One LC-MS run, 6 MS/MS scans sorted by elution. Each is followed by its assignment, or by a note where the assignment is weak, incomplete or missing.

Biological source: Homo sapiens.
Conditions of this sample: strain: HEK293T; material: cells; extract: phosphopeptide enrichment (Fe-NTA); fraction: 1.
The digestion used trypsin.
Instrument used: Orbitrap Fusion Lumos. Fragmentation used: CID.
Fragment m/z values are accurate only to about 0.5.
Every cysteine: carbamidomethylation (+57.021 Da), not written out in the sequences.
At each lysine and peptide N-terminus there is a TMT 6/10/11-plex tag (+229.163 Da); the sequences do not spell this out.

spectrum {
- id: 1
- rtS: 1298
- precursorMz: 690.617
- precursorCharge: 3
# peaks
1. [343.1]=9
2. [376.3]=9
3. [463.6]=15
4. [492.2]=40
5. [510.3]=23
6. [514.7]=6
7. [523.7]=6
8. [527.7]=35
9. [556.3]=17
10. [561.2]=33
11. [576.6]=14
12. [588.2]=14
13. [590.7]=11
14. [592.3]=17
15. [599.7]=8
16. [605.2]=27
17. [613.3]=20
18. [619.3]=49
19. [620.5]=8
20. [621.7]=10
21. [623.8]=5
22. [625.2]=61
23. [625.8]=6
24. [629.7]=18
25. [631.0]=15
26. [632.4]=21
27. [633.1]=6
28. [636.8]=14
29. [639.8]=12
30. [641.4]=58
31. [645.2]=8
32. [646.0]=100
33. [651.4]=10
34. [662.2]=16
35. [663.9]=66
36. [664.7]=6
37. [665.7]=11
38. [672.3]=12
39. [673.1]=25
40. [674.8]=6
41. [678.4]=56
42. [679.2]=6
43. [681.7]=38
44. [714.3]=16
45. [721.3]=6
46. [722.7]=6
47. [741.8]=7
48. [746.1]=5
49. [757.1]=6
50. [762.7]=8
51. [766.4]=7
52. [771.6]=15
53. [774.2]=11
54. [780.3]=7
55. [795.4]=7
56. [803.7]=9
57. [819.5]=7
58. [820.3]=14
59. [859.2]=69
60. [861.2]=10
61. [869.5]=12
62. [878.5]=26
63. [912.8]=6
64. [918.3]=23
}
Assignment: SEAAGS[Phospho]PDQGSTYS[Phospho]PAR
How sure: 95%
Ions assigned:
- 343.1: y3
- 510.3: y4
- 673.1: y5
- 774.2: y6
- 861.2: y7
- 918.3: y8
- 523.7: y9(2+)
- 629.7: y11(2+)
- 741.8: y13(2+)
- 588.2: b4
- 645.2: b5
- 576.6: b9(2+)
- 605.2: b10(2+)
- 912.8: b15(2+)
- 714.3: b6-H3PO4
- 527.7: b9-H3PO4(2+)
- 556.3: b10-H3PO4(2+)
- 599.7: b11-H3PO4(2+)

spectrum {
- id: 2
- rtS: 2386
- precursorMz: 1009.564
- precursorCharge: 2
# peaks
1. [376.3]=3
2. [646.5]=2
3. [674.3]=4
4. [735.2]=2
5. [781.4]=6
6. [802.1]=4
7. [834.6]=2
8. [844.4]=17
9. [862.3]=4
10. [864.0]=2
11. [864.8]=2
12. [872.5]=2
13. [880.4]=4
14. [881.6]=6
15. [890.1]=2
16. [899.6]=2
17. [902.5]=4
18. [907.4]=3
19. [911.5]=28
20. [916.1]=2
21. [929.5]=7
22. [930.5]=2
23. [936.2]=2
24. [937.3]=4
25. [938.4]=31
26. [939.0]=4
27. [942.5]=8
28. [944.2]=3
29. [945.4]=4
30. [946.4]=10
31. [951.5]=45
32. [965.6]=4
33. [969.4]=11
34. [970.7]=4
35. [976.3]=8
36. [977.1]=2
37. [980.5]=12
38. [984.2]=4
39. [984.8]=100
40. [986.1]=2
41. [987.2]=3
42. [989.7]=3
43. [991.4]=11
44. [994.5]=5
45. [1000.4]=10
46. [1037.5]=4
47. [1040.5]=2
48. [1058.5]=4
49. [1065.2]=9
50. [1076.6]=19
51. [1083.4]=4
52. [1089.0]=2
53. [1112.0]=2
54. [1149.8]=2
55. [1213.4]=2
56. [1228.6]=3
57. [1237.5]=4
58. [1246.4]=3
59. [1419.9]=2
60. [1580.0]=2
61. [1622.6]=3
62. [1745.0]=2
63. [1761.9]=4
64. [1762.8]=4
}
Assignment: SKTS[Phospho]PVVSGSSSK
How sure: 95%
Ions assigned:
- 376.3: y1
- 781.4: y6
- 880.4: y7
- 1076.6: y9
- 674.3: b2
- 942.5: b4
- 1237.5: b7
- 1058.5: y9-H2O
- 844.4: b4-H3PO4
- 1040.5: b6-H3PO4
- 646.5: a2
- 1000.4: precursor-H2O(2+)

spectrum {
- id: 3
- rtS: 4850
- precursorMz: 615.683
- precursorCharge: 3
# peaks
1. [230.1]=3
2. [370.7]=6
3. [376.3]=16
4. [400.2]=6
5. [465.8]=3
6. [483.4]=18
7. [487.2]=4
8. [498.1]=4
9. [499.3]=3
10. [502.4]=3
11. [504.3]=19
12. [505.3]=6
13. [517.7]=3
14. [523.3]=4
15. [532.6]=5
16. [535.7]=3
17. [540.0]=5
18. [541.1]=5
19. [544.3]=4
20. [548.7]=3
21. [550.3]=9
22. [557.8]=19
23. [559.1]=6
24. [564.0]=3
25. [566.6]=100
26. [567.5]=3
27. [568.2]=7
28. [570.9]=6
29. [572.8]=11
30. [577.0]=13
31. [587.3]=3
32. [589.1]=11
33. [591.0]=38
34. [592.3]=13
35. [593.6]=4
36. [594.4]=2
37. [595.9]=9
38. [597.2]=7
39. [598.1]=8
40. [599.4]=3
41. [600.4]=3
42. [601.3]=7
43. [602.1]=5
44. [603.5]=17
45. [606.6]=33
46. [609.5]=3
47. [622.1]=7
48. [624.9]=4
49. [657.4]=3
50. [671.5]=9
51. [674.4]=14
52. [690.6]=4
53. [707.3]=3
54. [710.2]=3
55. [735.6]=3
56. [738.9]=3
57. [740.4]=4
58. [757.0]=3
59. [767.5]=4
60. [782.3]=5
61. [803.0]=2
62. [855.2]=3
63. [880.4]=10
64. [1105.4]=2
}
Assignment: S[Phospho]TVLGLPQHVQK
How sure: 55%
Other contenders: ST[Phospho]VLGLPQHVQK (confidence 40%)
Positional isomers that this scan does not fully resolve.
Ions assigned (first sequence):
- 376.3: y1
- 504.3: y2
- 603.5: y3
- 740.4: y4
- 483.4: y6(2+)
- 540.0: y7(2+)
- 624.9: y9(2+)
- 674.4: y10(2+)
- 498.1: b2
- 597.2: b3
- 767.5: b5
- 880.4: b6
- 671.5: b10(2+)
- 735.6: b11(2+)
- 400.2: b2-H3PO4
- 572.8: b9-H3PO4(2+)
- 505.3: y2 isotope

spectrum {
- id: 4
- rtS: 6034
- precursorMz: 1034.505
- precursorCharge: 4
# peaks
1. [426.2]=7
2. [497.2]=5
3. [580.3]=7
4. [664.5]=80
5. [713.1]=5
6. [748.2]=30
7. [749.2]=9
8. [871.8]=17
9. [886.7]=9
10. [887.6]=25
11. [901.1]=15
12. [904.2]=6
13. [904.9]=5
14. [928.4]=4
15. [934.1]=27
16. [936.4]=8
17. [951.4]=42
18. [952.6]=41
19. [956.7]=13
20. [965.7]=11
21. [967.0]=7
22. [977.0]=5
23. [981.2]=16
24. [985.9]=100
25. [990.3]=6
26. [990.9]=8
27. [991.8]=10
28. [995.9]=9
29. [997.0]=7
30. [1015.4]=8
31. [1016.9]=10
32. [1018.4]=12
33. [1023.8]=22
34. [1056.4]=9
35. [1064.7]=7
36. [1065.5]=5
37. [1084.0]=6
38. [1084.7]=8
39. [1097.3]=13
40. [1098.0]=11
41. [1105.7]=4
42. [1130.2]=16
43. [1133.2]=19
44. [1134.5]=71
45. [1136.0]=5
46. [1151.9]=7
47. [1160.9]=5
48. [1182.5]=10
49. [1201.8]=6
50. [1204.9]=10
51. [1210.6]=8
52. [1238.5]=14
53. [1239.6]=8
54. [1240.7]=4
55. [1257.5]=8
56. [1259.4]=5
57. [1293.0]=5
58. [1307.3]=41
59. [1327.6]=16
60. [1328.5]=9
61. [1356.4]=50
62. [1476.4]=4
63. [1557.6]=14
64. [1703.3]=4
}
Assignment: SDNSDIRPSGS[Phospho]PPPPTLPAS[Phospho]PSNHVSSLPPFIAPPGR
How sure: 45%
Other contenders: SDNSDIRPS[Phospho]GSPPPPTLPAS[Phospho]PSNHVSSLPPFIAPPGR (confidence 15%); SDNS[Phospho]DIRPSGSPPPPTLPAS[Phospho]PSNHVSSLPPFIAPPGR (confidence 10%); S[Phospho]DNSDIRPSGSPPPPTLPAS[Phospho]PSNHVSSLPPFIAPPGR (confidence 5%)
Positional isomers that this scan does not fully resolve.
Ions assigned (first sequence):
- 426.2: y4
- 497.2: y5
- 951.4: y9
- 1064.7: y10
- 1238.5: y12
- 1307.3: y25(2+)
- 904.2: y26(3+)
- 1130.2: y32(3+)
- 748.2: b5
- 1182.5: b20(2+)
- 1134.5: y11-NH3
- 1160.9: y23-H3PO4(2+)
- 1327.6: b11-H3PO4
- 664.5: b11-H3PO4(2+)
- 965.7: b17-H3PO4(2+)
- 1133.2: b20-H3PO4(2+)
- 991.8: b27-H3PO4(3+)
- 1097.3: b8-NH3 or y32-H3PO4(3+)
- 749.2: b5 isotope
- 1065.5: y10 isotope
- 1239.6: y12 isotope
- 1328.5: b11-H3PO4 isotope

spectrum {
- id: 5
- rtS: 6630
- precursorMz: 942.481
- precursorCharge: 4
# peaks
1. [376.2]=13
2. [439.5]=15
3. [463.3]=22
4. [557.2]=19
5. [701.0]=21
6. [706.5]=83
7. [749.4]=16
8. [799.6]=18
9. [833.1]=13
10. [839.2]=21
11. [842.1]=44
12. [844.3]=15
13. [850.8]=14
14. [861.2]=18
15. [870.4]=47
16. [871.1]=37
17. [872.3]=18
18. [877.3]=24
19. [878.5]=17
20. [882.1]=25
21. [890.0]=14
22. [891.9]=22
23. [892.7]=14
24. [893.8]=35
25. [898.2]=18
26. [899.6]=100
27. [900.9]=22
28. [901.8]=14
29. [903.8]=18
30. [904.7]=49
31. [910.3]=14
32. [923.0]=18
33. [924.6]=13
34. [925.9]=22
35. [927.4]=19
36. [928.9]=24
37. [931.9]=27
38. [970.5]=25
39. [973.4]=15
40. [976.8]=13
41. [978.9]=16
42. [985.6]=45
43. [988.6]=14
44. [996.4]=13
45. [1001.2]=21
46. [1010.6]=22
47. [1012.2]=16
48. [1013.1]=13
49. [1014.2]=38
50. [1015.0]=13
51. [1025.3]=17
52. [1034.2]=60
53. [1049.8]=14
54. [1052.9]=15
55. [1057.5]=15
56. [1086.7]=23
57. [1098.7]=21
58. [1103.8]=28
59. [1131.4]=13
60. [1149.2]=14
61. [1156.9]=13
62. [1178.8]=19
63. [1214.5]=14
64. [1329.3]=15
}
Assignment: LAALQLMQQNASQLETPSSLENGGPSS[Phospho]LESK
How sure: 40%
Other contenders: LAALQLMQQNASQLETPSS[Phospho]LENGGPSSLESK (confidence 20%); LAALQLMQQNASQLETPSSLENGGPS[Phospho]SLESK (confidence 15%); LAALQLMQQNASQLETPS[Phospho]SLENGGPSSLESK (confidence 10%)
Positional isomers that this scan does not fully resolve.
Ions assigned (first sequence):
- 376.2: y1
- 463.3: y2
- 899.6: y15(2+)
- 1014.2: y17(2+)
- 1178.8: y20(2+)
- 1214.5: y21(2+)
- 970.5: b7
- 1098.7: b8
- 706.5: b11(2+)
- 870.4: b14(2+)
- 985.6: b16(2+)
- 1034.2: b17(2+)

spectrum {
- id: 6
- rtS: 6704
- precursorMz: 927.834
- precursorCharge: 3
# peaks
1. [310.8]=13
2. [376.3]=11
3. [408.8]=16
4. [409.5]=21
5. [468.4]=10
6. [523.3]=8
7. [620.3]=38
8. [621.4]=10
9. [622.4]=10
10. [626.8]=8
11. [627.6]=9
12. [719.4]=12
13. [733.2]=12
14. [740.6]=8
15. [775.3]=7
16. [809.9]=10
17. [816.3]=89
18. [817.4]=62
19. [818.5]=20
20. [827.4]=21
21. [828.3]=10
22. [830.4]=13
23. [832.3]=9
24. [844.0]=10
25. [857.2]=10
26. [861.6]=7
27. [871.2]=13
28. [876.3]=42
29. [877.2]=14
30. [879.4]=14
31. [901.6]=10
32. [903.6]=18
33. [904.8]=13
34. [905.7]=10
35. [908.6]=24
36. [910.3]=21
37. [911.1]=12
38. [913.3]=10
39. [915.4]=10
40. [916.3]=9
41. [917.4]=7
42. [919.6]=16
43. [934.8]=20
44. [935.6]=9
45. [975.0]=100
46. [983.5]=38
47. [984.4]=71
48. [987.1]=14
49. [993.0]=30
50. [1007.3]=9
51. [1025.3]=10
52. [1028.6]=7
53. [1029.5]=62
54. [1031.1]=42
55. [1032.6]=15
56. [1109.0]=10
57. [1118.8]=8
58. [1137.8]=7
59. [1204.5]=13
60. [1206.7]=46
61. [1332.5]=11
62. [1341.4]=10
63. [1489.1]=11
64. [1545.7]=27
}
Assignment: VS[Phospho]LERLDLDLTADSQPPVFK
How sure: 65%
Other contenders: VSLERLDLDLT[Phospho]ADSQPPVFK (confidence 30%)
Positional isomers that this scan does not fully resolve.
Ions assigned (first sequence):
- 376.3: y1
- 523.3: y2
- 622.4: y3
- 719.4: y4
- 816.3: y5
- 408.8: y5(2+)
- 830.4: y13(2+)
- 876.3: b13(2+)
- 919.6: b14(2+)
- 983.5: b15(2+)
- 1137.8: b8-H3PO4
- 626.8: b9-H3PO4(2+)
- 934.8: b15-H3PO4(2+)
- 468.4: a2